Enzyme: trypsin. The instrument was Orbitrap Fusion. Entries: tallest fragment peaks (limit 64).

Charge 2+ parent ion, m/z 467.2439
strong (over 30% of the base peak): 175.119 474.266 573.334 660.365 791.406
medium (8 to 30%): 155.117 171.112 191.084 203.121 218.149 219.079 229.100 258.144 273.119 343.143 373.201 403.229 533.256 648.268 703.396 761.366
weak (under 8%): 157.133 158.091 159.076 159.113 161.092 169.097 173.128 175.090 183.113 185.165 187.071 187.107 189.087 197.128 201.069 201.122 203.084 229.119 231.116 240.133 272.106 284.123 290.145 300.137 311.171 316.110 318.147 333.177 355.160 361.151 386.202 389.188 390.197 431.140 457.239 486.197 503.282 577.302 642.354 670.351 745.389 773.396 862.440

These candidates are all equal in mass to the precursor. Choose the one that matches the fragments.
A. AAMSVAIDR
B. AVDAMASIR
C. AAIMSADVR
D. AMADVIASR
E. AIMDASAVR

Option A: AAMSVAIDR. The b and y ions that match come to 9 for A, 4 for B, 3 for C, 4 for D and 2 for E.

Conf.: 99%
Peak identities: 158.09 (y1-NH3) | 159.11 (int SV-CO) | 169.10 (int SV-H2O) | 171.11 (int VA) | 175.09 (int AM-CO) | 175.12 (y1) | 187.11 (int SV) | 191.08 (int MS-CO) | 201.07 (int MS-H2O) | 201.12 (int ID-CO) | 203.08 (int AM) | 219.08 (int MS) | 229.12 (int ID) | 240.13 (int SVA-H2O) | 258.14 (int SVA) | 273.12 (y2-NH3) | 290.15 (y2) | 300.14 (int MSV-H2O) | 318.15 (int MSV) | 343.14 (b4-H2O) | 361.15 (b4) | 386.20 (y3-NH3) | 403.23 (y3) | 457.24 (y4-NH3) | 474.27 (y4) | 573.33 (y5) | 642.35 (y6-H2O) | 660.37 (y6) | 773.40 (y7-H2O) | 791.41 (y7) | 862.44 (y8)